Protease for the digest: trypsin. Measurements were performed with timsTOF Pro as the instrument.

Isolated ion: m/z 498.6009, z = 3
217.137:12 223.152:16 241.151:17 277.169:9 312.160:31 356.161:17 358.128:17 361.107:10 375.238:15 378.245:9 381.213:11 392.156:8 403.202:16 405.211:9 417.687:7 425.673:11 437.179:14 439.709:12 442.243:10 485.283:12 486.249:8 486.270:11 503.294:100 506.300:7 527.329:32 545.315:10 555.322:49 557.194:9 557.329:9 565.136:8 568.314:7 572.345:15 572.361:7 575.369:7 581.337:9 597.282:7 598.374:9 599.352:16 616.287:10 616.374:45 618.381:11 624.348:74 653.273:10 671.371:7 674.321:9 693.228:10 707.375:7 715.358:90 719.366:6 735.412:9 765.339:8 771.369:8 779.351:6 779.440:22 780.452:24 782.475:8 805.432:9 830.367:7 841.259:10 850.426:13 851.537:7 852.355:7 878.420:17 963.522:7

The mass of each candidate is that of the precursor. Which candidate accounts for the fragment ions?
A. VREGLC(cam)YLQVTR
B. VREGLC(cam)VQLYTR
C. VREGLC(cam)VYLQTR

A, sequence VREGLC(cam)YLQVTR. Counting the matched b and y ions gives 9 for A, 4 for B and 4 for C.

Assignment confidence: firm
Peak annotations:
y(3)	375.238
y(6)-H2O²⁺	381.213
YLQ internal	405.211
b(7)²⁺	439.709
b(4)	442.243
y(4)-H2O	485.283
y(4)-NH3	486.270
y(4)	503.294
a(5)	527.329
b(5)	555.322
y(5)-H2O	598.374
y(5)-NH3	599.352
y(5)	616.374
b(6)	715.358
y(6)	779.440
a(7)	850.426
b(7)	878.420